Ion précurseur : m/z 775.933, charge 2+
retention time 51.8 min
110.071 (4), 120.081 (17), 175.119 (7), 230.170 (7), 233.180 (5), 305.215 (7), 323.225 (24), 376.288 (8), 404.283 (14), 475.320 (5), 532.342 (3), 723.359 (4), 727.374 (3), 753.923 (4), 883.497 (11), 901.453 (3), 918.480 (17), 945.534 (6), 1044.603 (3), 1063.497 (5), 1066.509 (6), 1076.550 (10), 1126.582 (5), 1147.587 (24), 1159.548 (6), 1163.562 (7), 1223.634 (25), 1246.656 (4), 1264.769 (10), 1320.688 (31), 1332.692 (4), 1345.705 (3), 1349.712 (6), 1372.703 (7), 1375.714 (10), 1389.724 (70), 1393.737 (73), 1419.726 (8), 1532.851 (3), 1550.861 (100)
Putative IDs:
1. (+304.21)-VAGTPSGAVFGQR [99%]
Modifications: a TMTpro tag on the N-terminus
Explained intensity: 40%
Cleavages seen: 7 of 12
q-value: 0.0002
Taxon: Rattus norvegicus
Residues the ladder does not order: P5-A8, F10-Q12
Assignments: 120.081 F immonium, 175.119 y1, 305.215 cleaved tag, 376.288 a1, 404.283 b1, 475.320 b2, 532.342 b3, 901.453 y9-NH3, 918.480 y9, 945.534 b8, 1044.603 b9, 1076.550 y11, 1147.587 y12, 1550.861 precursor

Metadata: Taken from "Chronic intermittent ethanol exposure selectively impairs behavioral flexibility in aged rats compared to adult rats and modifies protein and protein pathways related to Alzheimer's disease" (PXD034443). Sample from Rattus norvegicus. Sample conditions: material: hippocampus; time: aged (70 weeks old at start); tmt mix: ethanol gavage and water gavage rats; fraction: 8. The protein sample was treated with trypsin for digestion. Data were collected on Q Exactive HF.